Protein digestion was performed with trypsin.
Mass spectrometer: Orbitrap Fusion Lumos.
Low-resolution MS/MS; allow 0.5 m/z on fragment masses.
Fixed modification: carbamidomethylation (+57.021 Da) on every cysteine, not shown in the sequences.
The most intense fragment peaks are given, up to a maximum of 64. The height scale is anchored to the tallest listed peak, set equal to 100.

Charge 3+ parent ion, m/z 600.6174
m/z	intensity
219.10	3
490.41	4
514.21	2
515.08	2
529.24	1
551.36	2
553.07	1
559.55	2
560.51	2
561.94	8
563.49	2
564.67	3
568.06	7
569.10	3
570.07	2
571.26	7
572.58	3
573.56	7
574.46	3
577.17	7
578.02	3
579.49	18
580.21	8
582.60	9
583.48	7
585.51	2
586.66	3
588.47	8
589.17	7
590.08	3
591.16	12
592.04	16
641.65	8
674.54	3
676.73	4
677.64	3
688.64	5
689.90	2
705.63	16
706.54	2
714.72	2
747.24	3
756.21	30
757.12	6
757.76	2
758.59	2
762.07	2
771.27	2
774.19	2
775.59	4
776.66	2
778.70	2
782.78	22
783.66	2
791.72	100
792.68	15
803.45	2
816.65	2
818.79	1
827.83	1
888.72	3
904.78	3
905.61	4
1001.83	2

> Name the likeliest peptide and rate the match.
{"AM[+15.9949]ATGAAGSSYQGTVFHK": 0.99}

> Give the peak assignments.
219.10  b(2)
705.63  y(14)(2+)
756.21  y(15)(2+)
782.78  y(16)-H2O(2+) or y(16)-NH3(2+)
791.72  y(16)(2+)

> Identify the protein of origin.
Peptidyl-prolyl cis-trans isomerase (SELMODRAFT_160095, D8T167), residues 100 to 117 (other genes whose proteins hold it: 1).

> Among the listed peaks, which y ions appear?
y14, y15 and y16.